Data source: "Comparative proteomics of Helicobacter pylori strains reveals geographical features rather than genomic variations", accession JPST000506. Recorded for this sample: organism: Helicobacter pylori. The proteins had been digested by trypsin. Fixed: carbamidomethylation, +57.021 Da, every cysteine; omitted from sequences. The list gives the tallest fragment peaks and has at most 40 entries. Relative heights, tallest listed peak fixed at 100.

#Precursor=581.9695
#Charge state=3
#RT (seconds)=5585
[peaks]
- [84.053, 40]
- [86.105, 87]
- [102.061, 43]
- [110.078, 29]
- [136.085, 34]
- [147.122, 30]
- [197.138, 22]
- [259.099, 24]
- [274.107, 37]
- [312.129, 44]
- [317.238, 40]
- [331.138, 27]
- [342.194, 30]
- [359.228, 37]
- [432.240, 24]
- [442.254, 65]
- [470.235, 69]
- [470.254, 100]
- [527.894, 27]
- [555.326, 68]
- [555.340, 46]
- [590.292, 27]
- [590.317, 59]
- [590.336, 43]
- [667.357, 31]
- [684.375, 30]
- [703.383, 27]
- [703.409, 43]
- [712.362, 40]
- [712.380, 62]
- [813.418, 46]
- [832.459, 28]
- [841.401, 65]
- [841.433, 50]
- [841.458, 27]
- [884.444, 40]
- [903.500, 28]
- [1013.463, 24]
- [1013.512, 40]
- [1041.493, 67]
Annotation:
274.107 → int. GTD
342.194 → b3
432.240 → y4
442.254 → a4
470.254 → b4
590.317 → y6
703.409 → y7
712.380 → b6
832.459 → y8
841.401 → b7
903.500 → y9
1013.512 → a9
1041.493 → b9
Potential peptides:
1. RNAQIEEAELGTDGIK - 90%
Mods: none
Chemical formula: C72H122N22O28
Calculated monoisotopic mass: 1742.8799 Da
Explained intensity: 38%
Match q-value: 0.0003
Order not shown by the fragments: R1-A3, I5-E6, G11-T12, D13-K16